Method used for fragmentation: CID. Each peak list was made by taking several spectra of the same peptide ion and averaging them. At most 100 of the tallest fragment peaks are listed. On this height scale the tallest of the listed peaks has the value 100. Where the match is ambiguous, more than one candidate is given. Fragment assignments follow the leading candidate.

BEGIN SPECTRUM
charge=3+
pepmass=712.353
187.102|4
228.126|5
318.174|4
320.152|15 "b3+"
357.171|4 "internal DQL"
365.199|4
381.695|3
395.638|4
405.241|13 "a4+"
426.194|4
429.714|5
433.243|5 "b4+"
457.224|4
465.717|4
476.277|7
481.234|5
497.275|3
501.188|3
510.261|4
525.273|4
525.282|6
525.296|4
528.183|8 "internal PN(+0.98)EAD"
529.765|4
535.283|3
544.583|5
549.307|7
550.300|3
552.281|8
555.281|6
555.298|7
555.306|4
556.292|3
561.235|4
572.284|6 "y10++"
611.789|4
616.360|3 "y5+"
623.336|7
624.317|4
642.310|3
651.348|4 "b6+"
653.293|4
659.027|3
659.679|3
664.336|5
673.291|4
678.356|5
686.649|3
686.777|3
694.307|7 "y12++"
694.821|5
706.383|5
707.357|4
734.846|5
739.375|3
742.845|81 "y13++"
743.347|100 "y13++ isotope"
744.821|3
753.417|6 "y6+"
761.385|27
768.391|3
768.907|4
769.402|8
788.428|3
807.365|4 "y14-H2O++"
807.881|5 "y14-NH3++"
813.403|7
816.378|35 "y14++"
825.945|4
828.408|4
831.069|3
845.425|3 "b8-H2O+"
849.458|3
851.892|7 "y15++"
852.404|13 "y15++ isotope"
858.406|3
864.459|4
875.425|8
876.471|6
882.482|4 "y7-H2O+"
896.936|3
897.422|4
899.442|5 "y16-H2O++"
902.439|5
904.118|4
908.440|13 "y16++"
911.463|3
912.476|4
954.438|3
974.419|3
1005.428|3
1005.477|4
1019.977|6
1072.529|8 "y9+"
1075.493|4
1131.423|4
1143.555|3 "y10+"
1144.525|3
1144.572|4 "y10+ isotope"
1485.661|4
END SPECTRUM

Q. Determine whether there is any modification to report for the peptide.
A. Yes; deamidation on N8.

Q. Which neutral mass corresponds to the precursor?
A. 2134.037 Da, where the mass equals 3 times (m/z − 1.00728).

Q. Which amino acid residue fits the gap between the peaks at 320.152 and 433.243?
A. A difference of 113.091 is observed; it matches leucine or isoleucine (L/I), residue mass 113.084.

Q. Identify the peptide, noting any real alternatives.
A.
1. VGYIAFPN(+0.98)EADGFHDQLLK 0.99